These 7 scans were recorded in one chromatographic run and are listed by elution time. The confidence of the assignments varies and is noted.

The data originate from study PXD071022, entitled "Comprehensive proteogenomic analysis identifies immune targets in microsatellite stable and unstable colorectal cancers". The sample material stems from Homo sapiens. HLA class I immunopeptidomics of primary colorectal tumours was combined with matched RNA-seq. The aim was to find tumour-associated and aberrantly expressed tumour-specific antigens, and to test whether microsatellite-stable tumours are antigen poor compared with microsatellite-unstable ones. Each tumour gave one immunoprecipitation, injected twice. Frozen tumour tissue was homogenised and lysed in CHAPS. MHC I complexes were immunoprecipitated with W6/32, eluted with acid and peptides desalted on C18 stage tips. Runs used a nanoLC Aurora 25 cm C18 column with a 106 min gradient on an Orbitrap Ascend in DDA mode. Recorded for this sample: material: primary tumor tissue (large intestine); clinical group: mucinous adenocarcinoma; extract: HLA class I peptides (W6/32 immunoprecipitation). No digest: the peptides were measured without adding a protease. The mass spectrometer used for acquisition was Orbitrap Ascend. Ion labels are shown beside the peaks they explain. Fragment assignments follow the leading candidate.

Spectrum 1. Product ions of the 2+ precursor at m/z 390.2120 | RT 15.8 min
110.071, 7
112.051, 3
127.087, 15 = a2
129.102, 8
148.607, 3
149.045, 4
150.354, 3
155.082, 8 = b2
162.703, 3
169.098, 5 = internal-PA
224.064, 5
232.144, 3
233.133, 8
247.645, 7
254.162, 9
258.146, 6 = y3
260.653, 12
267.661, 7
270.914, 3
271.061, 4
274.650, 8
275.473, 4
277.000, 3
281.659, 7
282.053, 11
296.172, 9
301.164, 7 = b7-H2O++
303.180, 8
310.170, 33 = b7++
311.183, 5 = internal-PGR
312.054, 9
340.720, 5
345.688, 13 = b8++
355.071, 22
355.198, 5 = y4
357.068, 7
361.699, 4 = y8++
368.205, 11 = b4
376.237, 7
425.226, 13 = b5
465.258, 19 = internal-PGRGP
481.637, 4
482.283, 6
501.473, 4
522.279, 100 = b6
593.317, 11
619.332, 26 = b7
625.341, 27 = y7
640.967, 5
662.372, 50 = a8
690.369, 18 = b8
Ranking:
1. GPGRGPPAA (moderate)
2. GPRGPPGAA (very weak)
More than one sequence is compatible with the scan.
Precursor neutral mass: 778.409 Da

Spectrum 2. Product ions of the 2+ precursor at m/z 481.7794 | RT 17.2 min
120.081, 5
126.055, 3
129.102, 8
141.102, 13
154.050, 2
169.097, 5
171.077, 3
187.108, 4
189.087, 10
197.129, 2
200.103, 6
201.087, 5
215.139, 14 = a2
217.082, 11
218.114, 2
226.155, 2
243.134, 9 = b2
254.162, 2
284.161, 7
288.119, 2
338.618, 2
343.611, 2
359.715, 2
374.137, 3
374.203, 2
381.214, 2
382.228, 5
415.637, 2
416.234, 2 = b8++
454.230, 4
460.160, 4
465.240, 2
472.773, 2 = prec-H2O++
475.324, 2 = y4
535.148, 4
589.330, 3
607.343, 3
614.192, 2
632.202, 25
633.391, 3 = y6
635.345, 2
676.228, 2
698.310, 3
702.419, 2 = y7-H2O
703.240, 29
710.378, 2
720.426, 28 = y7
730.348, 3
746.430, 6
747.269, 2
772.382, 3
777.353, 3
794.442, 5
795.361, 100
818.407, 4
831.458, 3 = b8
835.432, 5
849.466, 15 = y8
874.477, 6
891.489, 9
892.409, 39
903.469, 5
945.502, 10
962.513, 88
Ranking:
1. LESSAKSKI (strong)
PTMs: none | Formula: C41H75N11O15 | Error: -0.2 ppm | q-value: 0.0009 | Precursor neutral mass: 961.544 Da | Order taken from the database: S4-A5, K6-K8

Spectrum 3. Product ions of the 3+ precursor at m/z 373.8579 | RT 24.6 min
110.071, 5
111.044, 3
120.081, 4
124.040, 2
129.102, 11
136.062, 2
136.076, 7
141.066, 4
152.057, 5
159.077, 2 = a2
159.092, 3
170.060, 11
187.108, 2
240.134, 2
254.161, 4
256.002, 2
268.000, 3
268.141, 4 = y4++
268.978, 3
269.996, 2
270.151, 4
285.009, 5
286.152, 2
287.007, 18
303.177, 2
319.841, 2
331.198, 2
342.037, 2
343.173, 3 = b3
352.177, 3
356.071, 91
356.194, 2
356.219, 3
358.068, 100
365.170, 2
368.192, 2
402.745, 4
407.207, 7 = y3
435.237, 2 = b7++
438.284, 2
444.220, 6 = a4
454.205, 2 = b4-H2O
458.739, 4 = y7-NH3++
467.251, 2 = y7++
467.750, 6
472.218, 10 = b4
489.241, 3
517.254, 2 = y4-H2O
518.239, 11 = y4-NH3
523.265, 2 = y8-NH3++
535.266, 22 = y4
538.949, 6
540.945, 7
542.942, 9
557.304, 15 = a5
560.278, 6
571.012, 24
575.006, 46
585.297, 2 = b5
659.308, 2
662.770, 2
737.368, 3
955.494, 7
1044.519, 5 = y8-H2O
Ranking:
1. GEREIQRTM (strong)
PTMs: none | Formula: C44H78N16O16S | Error: +1.5 ppm | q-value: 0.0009 | Precursor neutral mass: 1118.552 Da | Order taken from the database: G1-E2, T8-M9

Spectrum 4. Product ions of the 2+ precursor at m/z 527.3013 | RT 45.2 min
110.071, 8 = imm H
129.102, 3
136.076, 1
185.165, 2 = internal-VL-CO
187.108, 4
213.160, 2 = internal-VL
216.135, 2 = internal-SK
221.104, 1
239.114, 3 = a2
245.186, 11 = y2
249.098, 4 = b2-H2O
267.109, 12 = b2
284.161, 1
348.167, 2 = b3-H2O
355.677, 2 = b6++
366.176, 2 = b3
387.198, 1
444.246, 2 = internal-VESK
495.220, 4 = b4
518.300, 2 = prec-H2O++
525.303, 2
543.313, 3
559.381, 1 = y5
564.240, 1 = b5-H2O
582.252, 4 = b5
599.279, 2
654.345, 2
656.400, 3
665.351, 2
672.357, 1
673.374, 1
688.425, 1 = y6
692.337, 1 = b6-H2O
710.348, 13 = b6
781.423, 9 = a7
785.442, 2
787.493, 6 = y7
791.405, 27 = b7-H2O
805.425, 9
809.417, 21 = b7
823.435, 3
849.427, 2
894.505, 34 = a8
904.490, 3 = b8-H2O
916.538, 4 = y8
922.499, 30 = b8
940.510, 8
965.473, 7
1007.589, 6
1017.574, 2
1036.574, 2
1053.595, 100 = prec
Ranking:
1. HEVESKVLI (very strong)
PTMs: none | Formula: C47H80N12O15 | Error: +1.4 ppm | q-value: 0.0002 | Precursor neutral mass: 1052.588 Da | Order taken from the database: none

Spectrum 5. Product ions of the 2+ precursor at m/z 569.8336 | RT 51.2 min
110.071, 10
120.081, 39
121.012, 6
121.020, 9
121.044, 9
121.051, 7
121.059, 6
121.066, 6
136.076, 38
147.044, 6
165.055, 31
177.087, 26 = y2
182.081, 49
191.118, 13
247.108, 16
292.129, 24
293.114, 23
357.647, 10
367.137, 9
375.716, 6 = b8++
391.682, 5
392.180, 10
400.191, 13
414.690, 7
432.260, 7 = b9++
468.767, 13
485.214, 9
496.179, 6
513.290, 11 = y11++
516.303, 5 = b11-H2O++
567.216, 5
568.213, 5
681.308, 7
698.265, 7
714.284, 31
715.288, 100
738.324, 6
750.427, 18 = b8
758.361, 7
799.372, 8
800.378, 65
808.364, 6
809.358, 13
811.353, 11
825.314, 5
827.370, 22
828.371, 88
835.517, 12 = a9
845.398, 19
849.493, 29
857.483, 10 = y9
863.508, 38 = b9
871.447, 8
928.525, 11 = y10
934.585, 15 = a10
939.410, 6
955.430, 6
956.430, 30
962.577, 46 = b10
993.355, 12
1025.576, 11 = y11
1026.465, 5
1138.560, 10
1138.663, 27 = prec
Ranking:
1. IPAPRGTGIVSA (very strong)
PTMs: none | Formula: C50H87N15O15 | Error: +1.8 ppm | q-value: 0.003 | Precursor neutral mass: 1137.653 Da | Order taken from the database: P4-G8, S11-A12

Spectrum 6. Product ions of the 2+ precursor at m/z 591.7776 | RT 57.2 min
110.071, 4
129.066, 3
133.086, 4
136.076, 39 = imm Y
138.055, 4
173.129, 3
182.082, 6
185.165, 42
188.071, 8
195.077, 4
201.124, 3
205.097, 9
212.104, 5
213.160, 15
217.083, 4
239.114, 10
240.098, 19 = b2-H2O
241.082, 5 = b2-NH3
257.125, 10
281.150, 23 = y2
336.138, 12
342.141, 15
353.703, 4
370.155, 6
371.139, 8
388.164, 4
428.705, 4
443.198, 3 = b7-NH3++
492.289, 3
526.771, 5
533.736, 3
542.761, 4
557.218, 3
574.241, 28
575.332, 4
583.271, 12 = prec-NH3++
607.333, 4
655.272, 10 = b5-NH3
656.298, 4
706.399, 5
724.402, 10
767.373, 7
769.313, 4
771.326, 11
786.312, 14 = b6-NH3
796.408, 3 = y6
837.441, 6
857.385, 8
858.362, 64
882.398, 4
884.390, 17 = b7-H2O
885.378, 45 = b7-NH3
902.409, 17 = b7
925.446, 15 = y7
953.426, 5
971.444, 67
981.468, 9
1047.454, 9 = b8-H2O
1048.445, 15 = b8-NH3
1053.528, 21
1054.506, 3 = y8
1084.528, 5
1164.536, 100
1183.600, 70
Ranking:
1. QEEERMVYV (very strong)
PTMs: none | Formula: C50H79N13O18S | Error: +1.7 ppm | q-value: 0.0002 | Precursor neutral mass: 1181.541 Da | Order taken from the database: E4-V7, Y8-V9

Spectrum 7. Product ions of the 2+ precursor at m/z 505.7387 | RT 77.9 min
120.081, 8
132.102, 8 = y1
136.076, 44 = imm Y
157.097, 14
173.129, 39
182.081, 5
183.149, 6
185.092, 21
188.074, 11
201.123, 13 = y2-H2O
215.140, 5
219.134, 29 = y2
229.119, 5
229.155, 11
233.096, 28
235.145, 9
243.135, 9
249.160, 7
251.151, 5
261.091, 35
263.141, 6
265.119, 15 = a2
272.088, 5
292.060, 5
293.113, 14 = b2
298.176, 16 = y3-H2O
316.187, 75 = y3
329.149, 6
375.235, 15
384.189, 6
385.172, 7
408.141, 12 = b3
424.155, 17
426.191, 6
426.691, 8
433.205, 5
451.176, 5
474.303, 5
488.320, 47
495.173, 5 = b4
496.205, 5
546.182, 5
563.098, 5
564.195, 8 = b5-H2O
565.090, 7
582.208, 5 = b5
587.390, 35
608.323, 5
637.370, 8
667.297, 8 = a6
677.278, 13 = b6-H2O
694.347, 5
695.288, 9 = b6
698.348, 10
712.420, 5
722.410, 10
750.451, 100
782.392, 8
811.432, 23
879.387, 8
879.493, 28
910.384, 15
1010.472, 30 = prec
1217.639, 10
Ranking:
1. YEDSSLPSI (very strong)
PTMs: none | Formula: C44H67N9O18 | Error: +2.4 ppm | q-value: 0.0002 | Precursor neutral mass: 1009.463 Da | Order taken from the database: Y1-E2
Likely interfering peptide: MEYVISRI [z=2] - b2 261.09, y3 375.24, b3 424.16, y4 488.32, y5 587.39, y6 750.45, y7 879.49